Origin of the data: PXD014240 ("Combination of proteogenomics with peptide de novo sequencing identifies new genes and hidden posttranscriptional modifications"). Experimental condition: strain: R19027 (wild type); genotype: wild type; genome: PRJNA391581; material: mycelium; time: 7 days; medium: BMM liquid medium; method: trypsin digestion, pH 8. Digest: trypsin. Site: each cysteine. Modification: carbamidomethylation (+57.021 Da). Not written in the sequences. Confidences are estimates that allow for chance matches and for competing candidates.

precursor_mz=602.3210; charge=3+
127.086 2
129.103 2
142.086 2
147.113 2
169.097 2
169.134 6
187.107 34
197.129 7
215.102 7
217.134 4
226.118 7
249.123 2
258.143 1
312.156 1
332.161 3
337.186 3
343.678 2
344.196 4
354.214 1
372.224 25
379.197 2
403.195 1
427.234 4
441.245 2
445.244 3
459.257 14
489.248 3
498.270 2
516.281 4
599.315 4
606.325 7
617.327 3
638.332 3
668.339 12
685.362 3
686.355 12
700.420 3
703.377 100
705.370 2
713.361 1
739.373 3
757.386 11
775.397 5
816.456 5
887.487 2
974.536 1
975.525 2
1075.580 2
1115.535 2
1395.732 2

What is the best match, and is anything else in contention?
1) DVPVFTATSAIPFSPQK - 0.99

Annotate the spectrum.
129.103,y_1-H2O
147.113,y_1
169.134,internal-VP-CO
187.107,a_2
197.129,internal-VP
215.102,b_2
226.118,internal-PQ
249.123,internal-FT
258.143,y_2-NH3
312.156,b_3
332.161,internal-PFS
343.678,y_6-NH3++
344.196,internal-PVF
354.214,y_3-H2O
372.224,y_3
441.245,y_4-H2O
445.244,internal-PVFT
459.257,y_4
516.281,internal-PVFTA
606.325,y_5
617.327,internal-PVFTAT
685.362,y_6-H2O
686.355,y_6-NH3
703.377,y_6
816.456,y_7
974.536,y_9
1075.580,y_10

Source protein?
Histone deacetylase domain-containing protein (SMACR_07369, A0A8S8ZS87), residues 1190 to 1206.

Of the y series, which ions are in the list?
y1, y3, y4, y5, y6, y7, y9 and y10.

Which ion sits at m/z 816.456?
The ion observed at m/z 816.456 is y_7. It represents the last 7 residues (IPFSPQK), charge 1+.

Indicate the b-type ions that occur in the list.
b2 and b3.